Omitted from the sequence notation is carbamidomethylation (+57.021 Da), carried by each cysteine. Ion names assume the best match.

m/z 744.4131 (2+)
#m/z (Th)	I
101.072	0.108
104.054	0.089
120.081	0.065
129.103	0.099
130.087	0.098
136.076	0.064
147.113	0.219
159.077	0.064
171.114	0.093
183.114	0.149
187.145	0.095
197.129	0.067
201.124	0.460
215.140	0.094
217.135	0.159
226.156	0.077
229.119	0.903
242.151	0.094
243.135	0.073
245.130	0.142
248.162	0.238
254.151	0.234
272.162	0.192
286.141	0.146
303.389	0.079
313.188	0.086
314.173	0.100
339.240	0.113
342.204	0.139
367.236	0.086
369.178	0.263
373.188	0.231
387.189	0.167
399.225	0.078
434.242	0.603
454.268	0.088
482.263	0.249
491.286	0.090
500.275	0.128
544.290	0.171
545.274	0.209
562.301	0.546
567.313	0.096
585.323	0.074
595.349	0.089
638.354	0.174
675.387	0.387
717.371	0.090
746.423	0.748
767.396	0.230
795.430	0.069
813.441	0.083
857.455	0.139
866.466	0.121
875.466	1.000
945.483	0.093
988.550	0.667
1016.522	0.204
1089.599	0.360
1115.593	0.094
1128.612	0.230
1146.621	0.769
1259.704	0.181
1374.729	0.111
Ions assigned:
147.11  y1
248.16  y2
434.24  y3
562.30  y4
675.39  y5
746.42  y6
875.47  y7
988.55  y8
1089.60  y9
1146.62  y10
1259.70  y11
1374.73  y12
229.12  b2
342.20  b3
399.23  b4
500.28  b5
813.44  b8
129.10  y1-H2O
130.09  y1-NH3
544.29  y4-H2O
545.27  y4-NH3
857.46  y7-H2O
1128.61  y10-H2O
482.26  b5-H2O
595.35  b6-H2O
795.43  b8-H2O
201.12  a2
159.08  internal GT
171.11  internal LG
187.15  internal TL-CO
197.13  internal TL-H2O
215.14  internal TL
242.15  internal IQ
243.14  internal LE
254.15  internal LGT-H2O
272.16  internal LGT
286.14  internal DLG
313.19  internal AIQ
314.17  internal LEA
387.19  internal DLGT
101.07  imm(Q)
Best hit: LDLGTLEAIQWTK - 99%
Cleavages seen: 12 of 12
Neutral mass: 1486.812 Da
Order taken from the database: none

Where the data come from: The sample under study is from Drosophila melanogaster. Digestion enzyme: trypsin. MS2 fragmentation method: HCD.